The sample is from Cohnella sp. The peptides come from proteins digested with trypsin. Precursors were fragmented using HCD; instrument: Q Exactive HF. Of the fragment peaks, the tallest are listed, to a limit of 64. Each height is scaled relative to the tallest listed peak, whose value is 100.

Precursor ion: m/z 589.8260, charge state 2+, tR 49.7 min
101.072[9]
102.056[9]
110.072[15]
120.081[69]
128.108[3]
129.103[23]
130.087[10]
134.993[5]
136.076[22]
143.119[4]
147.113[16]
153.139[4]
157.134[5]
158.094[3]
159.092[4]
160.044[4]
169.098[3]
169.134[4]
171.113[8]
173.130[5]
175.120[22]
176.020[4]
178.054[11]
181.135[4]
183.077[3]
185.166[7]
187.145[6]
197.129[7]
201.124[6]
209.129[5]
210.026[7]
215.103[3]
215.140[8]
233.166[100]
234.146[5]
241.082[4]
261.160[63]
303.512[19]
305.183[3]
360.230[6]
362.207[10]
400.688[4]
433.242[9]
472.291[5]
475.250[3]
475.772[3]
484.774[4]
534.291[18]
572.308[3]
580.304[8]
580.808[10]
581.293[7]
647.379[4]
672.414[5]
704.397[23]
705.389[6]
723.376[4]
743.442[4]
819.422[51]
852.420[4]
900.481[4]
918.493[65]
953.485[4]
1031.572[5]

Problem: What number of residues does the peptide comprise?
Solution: The peptide is 12 residues long.

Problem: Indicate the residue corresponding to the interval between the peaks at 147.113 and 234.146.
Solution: Between the peaks lies a gap of 87.033, matching serine (S), for which the residue mass is 87.032.

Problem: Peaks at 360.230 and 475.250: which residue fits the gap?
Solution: Delta = 115.020; match: aspartate (D) (residue mass 115.027).

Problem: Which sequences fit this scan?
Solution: FLVDGLTAGASK
Confidence: 0.99

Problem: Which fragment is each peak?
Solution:
ion	m/z
a2	233.166
F immonium	120.081
y10	918.493
b2	261.160
y9	819.422
y8	704.397
y1-H2O	129.103
y6	534.291
y1	147.113
y4	362.207
y1-NH3	130.087
y5	433.242
internal GL	171.113
internal LT	215.140
internal LT-H2O	197.129
b3	360.230
internal LT-CO	187.145
y11	1031.572
y2	234.146
y10-H2O	900.481
y7	647.379
internal GL-CO	143.119
internal VD	215.103
y3	305.183
b4	475.250